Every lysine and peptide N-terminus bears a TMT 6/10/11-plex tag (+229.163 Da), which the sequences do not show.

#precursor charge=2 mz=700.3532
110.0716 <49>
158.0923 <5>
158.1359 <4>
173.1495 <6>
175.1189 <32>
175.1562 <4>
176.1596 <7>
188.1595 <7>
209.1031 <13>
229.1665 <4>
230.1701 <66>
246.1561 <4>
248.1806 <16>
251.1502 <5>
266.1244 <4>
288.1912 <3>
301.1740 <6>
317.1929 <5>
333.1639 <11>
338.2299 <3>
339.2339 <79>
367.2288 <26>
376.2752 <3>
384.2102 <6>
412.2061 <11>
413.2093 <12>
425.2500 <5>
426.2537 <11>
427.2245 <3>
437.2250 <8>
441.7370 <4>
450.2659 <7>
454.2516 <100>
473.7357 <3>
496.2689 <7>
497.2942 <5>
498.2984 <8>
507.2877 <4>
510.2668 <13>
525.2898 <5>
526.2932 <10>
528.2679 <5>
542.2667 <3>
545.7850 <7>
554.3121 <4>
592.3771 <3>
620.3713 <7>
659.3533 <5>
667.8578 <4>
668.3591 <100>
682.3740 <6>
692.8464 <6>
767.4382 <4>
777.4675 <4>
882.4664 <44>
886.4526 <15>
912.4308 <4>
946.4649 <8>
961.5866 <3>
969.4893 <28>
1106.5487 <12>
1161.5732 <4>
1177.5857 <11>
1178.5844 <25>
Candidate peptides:
#1 HM[Oxidation]GLFDHAAR, probability 0.99
Precursor mass error: -7.9 ppm
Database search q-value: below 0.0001
Precursor neutral mass: 1398.692 Da
Stretches of unproven order: G3-D6
Peaks accounted for: 175.1189 y1+ +R, 246.1561 y2+ +A, 317.1929 y3+ +A, 454.2516 y4+ +H, 886.4526 y8+, 367.2288 b1+ +H, 946.4649 b6+, 473.7357 b6++, 542.2667 b7++ +H, 158.0923 y1-NH3+, 437.2250 y4-NH3+, 969.4893 y9-CH4SO+, 450.2659 b2-CH4SO+, 507.2877 b3-CH4SO+, 620.3713 b4-CH4SO+, 767.4382 b5-CH4SO+, 882.4664 b6-CH4SO+, 339.2339 a1+, 668.3591 precursor-CH4SO++, 110.0716 immonium H, 230.1701 cleaved tag

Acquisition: Origin (species): Equus caballus. Experimental condition: strain: Warmblood; material: gluteus medius muscle; mixed groups: myofibrillar myopathy and control horses in one TMT10 set; extract: RIPA buffer protein extract, tryptic peptides. Digestion protease: trypsin. The instrument in this experiment was Q Exactive HF.